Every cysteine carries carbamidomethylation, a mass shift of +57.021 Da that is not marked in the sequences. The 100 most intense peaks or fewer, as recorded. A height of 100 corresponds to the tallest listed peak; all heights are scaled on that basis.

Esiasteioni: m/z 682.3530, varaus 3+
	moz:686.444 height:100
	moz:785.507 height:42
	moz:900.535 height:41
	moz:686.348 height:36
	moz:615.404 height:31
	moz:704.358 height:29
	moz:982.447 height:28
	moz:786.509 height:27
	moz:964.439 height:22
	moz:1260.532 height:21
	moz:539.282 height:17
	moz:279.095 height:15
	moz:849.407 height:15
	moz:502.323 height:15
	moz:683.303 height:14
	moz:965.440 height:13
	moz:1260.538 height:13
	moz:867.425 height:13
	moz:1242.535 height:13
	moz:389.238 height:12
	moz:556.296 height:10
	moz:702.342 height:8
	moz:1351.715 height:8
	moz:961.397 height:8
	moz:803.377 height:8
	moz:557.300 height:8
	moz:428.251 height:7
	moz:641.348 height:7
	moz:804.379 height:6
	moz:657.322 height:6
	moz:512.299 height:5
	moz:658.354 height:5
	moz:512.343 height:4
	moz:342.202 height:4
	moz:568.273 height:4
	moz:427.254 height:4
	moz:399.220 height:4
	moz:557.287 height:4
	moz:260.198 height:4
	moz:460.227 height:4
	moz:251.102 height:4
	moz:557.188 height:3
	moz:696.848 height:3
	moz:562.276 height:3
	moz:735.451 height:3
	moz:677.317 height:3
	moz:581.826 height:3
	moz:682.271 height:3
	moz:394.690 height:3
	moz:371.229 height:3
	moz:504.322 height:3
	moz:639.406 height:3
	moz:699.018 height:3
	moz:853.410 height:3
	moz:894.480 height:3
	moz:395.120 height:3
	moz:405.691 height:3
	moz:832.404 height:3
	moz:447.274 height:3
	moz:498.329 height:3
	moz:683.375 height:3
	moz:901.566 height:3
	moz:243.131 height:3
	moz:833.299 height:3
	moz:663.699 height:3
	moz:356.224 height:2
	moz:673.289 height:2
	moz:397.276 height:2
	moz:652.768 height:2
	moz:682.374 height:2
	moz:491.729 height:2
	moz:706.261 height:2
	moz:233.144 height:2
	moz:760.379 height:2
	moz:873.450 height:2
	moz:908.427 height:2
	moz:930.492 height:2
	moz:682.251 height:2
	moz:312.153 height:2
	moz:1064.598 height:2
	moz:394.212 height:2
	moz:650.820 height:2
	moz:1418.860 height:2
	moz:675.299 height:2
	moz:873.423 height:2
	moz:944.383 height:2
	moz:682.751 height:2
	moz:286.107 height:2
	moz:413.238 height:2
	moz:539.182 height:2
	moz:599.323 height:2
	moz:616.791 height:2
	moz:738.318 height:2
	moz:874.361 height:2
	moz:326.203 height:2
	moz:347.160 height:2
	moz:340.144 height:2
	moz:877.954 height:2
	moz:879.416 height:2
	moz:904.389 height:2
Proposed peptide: EGIKEFYDYDVALIELK (confidence 0.99)
Modified residues: none | Elemental formula: C96H145N19O30 | Theoretical neutral mass: 2044.0405 Da | Error: -1.6 ppm | Bonds covered: 13 of 16 | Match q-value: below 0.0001 | Precursor neutral mass: 2044.037 Da | Order not fixed by the main ion series: E1-I3, L16-K17
Peak labels: 260.198 -> y2, 389.238 -> y3, 502.323 -> y4, 615.404 -> y5, 686.444 -> y6, 785.507 -> y7, 900.535 -> y8, 873.450 -> y14(2+), 428.251 -> b4, 557.287 -> b5, 704.358 -> b6, 867.425 -> b7, 982.447 -> b8, 491.729 -> b8(2+), 1260.538 -> b10, 371.229 -> y3-H2O, 539.282 -> b5-H2O, 686.348 -> b6-H2O, 849.407 -> b7-H2O, 964.439 -> b8-H2O, 1242.535 -> b10-H2O, 243.131 -> int. IE, 251.102 -> int. YD-CO, 279.095 -> int. YD, 397.276 -> int. VALI, 399.220 -> int. DVAL, 427.254 -> int. ALIE, 557.188 -> int. YDYD, 568.273 -> int. KEFY, 786.509 -> y7 isotope, 965.440 -> b8-H2O isotope

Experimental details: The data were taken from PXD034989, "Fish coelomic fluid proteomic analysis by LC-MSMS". The sample was digested using trypsin. Instrument = timsTOF Pro.